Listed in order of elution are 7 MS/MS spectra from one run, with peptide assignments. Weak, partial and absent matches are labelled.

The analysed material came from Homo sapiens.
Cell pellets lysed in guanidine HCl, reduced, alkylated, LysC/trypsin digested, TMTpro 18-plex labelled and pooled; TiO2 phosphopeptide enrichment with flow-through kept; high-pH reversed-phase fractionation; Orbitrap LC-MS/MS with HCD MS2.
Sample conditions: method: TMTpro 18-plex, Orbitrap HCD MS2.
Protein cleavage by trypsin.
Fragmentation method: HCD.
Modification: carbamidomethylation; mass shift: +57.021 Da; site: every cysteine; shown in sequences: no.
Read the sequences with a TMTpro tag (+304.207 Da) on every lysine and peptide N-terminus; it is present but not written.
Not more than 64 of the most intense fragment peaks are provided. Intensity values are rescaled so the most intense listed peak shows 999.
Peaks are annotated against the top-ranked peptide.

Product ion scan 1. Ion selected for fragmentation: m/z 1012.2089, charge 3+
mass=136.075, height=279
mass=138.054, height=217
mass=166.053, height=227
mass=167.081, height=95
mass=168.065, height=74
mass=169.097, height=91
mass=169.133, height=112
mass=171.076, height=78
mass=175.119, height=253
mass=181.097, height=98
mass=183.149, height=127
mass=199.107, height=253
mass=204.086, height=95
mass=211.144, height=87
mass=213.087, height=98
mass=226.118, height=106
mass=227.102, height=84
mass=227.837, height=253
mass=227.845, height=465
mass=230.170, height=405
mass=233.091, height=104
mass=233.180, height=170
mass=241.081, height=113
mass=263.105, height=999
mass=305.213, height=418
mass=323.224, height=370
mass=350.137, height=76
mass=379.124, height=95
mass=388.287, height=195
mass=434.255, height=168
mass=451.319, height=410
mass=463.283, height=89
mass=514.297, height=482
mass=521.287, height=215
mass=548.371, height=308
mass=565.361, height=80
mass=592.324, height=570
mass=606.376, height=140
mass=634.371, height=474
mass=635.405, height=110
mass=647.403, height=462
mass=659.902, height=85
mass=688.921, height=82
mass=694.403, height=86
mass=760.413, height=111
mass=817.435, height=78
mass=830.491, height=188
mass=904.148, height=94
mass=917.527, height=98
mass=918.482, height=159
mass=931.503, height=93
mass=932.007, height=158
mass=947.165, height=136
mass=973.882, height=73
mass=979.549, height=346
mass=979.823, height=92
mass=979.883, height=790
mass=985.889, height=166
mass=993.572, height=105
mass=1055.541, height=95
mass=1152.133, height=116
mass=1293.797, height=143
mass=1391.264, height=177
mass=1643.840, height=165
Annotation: y1 +K at 451.319; y2 +P at 548.371; y3 +S at 635.405; y6 +PEK at 1293.797; y6 2+ at 647.403; b1 +E at 434.255; b2 +S at 521.287; b3 +L at 634.371; b5 +PV at 830.491; b6 +S at 917.527; y7-H3PO4 2+ at 688.921; y16-H3PO4 2+ at 1152.133; b13-H3PO4 at 1643.840; a3 at 606.376; parent-H3PO4 3+ at 979.549; cleaved tag at 305.213; parent-H3PO4 3+ 13C at 979.883
Match: ESLPVSGEESQLT[Phospho]PEKSPK
Confidence in the match: good, 95%
Theoretical neutral mass: 3033.6093 Da | Error: -1.5 ppm

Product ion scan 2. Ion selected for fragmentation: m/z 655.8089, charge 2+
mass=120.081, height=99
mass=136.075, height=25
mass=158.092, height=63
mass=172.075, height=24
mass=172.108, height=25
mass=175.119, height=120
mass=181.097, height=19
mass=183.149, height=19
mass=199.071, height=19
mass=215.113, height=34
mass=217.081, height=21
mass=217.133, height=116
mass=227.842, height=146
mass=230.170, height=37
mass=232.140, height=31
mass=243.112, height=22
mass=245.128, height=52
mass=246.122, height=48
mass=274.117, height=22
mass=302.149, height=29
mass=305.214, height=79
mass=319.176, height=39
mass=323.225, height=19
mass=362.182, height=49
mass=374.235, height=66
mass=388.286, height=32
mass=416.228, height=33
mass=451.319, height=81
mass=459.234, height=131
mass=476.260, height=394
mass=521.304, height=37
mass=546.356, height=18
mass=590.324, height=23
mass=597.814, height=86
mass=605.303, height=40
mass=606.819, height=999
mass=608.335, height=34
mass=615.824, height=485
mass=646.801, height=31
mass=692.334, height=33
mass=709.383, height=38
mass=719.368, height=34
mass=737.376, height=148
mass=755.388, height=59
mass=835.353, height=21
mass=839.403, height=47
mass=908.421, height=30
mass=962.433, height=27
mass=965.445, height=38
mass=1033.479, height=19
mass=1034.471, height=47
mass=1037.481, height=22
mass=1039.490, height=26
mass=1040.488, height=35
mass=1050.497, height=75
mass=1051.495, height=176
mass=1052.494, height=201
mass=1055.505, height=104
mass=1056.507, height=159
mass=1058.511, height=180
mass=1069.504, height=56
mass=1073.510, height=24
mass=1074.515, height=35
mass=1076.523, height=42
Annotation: y1 +R at 175.119; y2 +G at 232.140; y4 +PF at 476.260; y5 +E at 605.303; y6 +S at 692.334; y7 +F at 839.403; b4 at 835.353; y1-NH3 at 158.092; y2-NH3 at 215.113; y3-NH3 at 362.182; y4-NH3 at 459.234; b2-H3PO4 at 521.304; b3-H3PO4 at 608.335; b4-H3PO4 at 737.376; parent-H3PO4 2+ at 606.819; parent-H2O 2+ at 646.801; internal SE-H2O at 199.071; internal SE at 217.081; internal PF-CO at 217.133; internal PF at 245.128; internal PFG at 302.149; imm. F at 120.081; cleaved tag at 305.214
Match: S[Phospho]FSEPFGR
Confidence in the match: firm, 99%
Theoretical neutral mass: 1309.6029 Da | Error: +0.3 ppm

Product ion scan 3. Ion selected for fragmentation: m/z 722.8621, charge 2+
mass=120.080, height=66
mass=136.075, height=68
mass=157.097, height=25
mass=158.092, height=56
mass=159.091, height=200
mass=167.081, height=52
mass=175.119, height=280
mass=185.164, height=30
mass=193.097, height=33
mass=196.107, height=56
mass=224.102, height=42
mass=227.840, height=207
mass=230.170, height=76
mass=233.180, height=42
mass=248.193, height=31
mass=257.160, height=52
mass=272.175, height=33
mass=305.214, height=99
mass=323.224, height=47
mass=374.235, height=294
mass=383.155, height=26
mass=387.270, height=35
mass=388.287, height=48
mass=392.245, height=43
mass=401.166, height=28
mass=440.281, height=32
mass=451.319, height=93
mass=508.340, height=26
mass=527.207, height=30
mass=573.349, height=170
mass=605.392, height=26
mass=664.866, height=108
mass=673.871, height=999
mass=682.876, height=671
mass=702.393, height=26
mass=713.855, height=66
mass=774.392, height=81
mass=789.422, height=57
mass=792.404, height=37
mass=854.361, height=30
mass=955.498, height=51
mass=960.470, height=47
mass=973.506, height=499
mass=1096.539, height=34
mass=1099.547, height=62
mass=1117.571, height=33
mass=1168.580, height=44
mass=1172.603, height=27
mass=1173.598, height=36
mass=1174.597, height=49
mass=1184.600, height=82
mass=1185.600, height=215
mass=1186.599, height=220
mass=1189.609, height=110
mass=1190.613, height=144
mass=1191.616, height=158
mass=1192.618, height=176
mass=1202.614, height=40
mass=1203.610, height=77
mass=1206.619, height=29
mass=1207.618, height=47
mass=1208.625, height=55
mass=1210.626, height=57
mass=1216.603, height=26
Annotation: y1 +R at 175.119; y3 +LV at 387.270; y4 +W at 573.349; y5 +E at 702.393; y6 +S at 789.422; y8 +PS at 973.506; y1-NH3 at 158.092; y2-NH3 at 257.160; y8-H2O at 955.498; b5-H3PO4 at 774.392; b5-H2O at 854.361; b6-H3PO4 at 960.470; parent-H3PO4 2+ at 673.871; parent-H2O 2+ at 713.855; internal PSSE at 401.166; imm. W at 159.091; cleaved tag at 305.214
Match: S[Phospho]PSSEWLVR
Confidence in the match: firm, 98%
Theoretical neutral mass: 1443.7084 Da | Error: +0.9 ppm

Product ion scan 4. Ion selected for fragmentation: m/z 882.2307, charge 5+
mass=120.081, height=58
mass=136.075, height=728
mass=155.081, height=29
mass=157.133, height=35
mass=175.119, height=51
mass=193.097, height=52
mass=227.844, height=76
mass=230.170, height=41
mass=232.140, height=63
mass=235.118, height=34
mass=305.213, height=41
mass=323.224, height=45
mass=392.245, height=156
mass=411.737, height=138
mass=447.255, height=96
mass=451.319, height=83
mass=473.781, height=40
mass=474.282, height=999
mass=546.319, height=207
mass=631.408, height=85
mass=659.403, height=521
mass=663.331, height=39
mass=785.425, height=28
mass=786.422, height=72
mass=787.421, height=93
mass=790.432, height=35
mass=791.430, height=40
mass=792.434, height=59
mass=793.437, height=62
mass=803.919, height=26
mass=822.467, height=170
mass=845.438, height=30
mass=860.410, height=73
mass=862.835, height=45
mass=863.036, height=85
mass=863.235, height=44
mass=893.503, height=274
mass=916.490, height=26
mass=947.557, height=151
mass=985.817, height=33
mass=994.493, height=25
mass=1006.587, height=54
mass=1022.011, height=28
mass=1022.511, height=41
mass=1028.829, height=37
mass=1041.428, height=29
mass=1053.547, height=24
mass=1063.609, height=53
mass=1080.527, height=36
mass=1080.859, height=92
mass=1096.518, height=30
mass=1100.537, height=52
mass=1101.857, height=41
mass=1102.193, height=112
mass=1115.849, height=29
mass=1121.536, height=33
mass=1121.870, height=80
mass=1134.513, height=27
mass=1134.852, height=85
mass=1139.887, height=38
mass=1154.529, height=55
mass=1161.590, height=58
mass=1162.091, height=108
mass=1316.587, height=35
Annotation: y1 +R at 175.119; y2 +G at 232.140; y6 at 947.557; y6 2+ at 474.282; y12 2+ at 803.919; y15 2+ +PHM[Oxidation] at 994.493; y15 3+ at 663.331; y26 3+ at 1134.513; b1 +S at 392.245; b3 +PG at 546.319; b4 +L at 659.403; b5 +Y at 822.467; b6 +A at 893.503; b7 +I at 1006.587; b8 +G at 1063.609; b15 2+ at 1022.011; b26 3+ at 1115.849; b18-H3PO4 2+ at 1161.590; a4 at 631.408; internal PG at 155.081; internal PH at 235.118; imm. Y at 136.075; cleaved tag at 305.213; b15 2+ 13C at 1022.511; y26 3+ 13C at 1134.852; b18-H3PO4 2+ 13C at 1162.091
Match: SPGLYAIGYEECIERPLS[Phospho]PHM[Oxidation]EQSSLDPGKEGR
Confidence in the match: good, 85%
Competing matches: something else [speculative, 15%]
Theoretical neutral mass: 4406.1209 Da | Error: -0.9 ppm

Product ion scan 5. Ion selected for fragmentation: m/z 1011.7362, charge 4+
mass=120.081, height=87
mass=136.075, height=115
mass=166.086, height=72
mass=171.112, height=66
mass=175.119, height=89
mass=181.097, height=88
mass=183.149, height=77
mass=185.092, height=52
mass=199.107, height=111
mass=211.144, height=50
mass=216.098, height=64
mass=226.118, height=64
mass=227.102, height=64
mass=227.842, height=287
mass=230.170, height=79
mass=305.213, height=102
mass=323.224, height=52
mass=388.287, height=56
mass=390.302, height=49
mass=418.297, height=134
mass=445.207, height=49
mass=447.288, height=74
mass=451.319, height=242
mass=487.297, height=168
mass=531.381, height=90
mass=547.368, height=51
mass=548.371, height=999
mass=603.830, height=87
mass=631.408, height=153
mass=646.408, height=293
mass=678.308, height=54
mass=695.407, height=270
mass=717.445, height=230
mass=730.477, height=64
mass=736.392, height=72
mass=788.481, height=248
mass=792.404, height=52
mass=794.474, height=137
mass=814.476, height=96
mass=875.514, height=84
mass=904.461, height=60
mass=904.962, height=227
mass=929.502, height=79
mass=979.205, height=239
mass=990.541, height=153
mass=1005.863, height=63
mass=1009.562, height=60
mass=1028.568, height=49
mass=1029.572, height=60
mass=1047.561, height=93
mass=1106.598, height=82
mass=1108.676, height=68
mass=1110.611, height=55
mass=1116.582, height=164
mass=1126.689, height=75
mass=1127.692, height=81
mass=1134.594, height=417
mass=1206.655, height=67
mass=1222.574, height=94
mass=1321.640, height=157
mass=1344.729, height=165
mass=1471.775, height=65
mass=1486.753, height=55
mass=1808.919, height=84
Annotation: y1 +K at 451.319; y2 +P at 548.371; y3 +M[Oxidation] at 695.407; y4 +V at 794.474; y6 +SQ at 1009.562; y7 +T at 1110.611; y10 +PTY at 1471.775; y10 2+ at 736.392; b1 +L at 418.297; b2 +L at 531.381; b3 +D at 646.408; b4 +A at 717.445; b5 +A at 788.481; b6 +S at 875.514; b7 +D at 990.541; b8 +G at 1047.561; b9 +S at 1134.594; b11 +PL at 1344.729; y3-CH4SO at 631.408; y4-CH4SO at 730.477; b9-H2O at 1116.582; a1 at 390.302; a9 at 1106.598; internal PT-CO at 171.112; internal PT-H2O at 181.097; internal PL-CO at 183.149; internal SP at 185.092; internal PT at 199.107; internal PL at 211.144; internal SQ at 216.098; internal QP at 226.118; internal PTYTSQ at 678.308; imm. Y at 136.075; cleaved tag at 305.213
Match: LLDAASDGSPLSES[Phospho]GGENGTTTQPTYTSQVM[Oxidation]PK
Confidence in the match: speculative, 35%
Competing matches: LLDAASDGSPLS[Phospho]ESGGENGTTTQPTYTSQVM[Oxidation]PK [speculative, 20%]; LLDAASDGSPLSESGGENGT[Phospho]TTQPTYTSQVM[Oxidation]PK [speculative, 15%]; LLDAASDGSPLSESGGENGTT[Phospho]TQPTYTSQVM[Oxidation]PK [speculative, 15%]; something else [speculative, 15%]

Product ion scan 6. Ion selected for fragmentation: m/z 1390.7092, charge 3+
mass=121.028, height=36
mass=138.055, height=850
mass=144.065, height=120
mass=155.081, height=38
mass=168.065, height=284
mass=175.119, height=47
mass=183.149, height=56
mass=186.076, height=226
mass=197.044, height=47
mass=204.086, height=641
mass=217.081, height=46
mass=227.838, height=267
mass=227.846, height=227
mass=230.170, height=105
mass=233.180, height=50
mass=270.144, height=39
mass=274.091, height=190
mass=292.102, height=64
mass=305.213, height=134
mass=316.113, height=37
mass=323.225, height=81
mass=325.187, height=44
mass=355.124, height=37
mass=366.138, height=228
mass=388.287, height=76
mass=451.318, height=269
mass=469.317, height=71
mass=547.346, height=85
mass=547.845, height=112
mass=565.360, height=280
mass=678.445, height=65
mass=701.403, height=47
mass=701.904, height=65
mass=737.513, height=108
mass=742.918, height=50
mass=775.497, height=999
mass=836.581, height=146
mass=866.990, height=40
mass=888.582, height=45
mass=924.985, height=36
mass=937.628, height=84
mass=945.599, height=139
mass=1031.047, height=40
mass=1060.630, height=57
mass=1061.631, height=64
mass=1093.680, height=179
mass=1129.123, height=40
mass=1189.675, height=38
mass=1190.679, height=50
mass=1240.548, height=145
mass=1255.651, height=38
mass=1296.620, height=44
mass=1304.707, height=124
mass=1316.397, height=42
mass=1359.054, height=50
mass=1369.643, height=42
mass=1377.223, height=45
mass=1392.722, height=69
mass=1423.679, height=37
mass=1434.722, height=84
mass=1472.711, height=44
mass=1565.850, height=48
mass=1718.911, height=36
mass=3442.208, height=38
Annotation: y1 +K at 451.318; y2 +N at 565.360; y3 +I at 678.445; y4 +P at 775.497; y5 +L at 888.582; y6 +G at 945.599; b1 +K at 737.513; b2 +V at 836.581; b3 +T at 937.628; b3 2+ at 469.317; b7 2+ at 701.403; b10 +TSE at 1718.911; b5-H3PO4 at 1093.680; b5-H3PO4 2+ at 547.346; b8-H2O 2+ at 742.918; internal PIN at 325.187; cleaved tag at 305.213; b5-H3PO4 2+ 13C at 547.845; b7 2+ 13C at 701.904
Match: KVTSS[Phospho]PITSEEESNLSNDFIDENGLPINK
Confidence in the match: fair, 70%
Competing matches: KVTS[Phospho]SPITSEEESNLSNDFIDENGLPINK [speculative, 15%]

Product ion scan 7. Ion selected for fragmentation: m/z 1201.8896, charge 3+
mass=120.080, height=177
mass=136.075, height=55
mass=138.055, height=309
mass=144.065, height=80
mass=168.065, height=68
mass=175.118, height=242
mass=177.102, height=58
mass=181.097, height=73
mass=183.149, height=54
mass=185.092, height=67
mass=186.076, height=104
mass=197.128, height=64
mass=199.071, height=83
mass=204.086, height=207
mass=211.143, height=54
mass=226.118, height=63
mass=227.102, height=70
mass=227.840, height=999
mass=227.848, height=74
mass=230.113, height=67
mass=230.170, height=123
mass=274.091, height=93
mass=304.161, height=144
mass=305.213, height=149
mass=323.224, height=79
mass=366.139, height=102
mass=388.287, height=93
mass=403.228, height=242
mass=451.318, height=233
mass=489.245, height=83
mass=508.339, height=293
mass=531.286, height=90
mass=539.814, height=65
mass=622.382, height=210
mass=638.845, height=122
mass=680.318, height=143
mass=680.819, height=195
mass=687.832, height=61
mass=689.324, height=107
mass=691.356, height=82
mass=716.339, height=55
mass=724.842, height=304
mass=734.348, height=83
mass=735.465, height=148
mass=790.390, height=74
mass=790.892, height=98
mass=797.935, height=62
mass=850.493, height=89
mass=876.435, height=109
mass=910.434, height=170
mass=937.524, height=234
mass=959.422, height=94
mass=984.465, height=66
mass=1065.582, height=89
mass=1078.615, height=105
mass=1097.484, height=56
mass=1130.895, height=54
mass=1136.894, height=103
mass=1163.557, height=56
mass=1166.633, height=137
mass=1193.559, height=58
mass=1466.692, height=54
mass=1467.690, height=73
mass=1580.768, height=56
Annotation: y1 +K at 451.318; y2 +G at 508.339; y3 +N at 622.382; y4 +L at 735.465; y5 +D at 850.493; y6 +S at 937.524; y7 +Q at 1065.582; y8 +T at 1166.633; b6 at 1078.615; b6 2+ at 539.814; b8 2+ +T[Phospho]D at 687.832; b8-H3PO4 2+ at 638.845; b13-H3PO4 2+ at 959.422; imm. F at 120.080; cleaved tag at 305.213
Match: RIFIEDT[Phospho]DS[Phospho]ETEDFAGFTQSDLNGK
Confidence in the match: tentative, 50%
Competing matches: RIFIEDT[Phospho]DSET[Phospho]EDFAGFTQSDLNGK [tentative, 40%]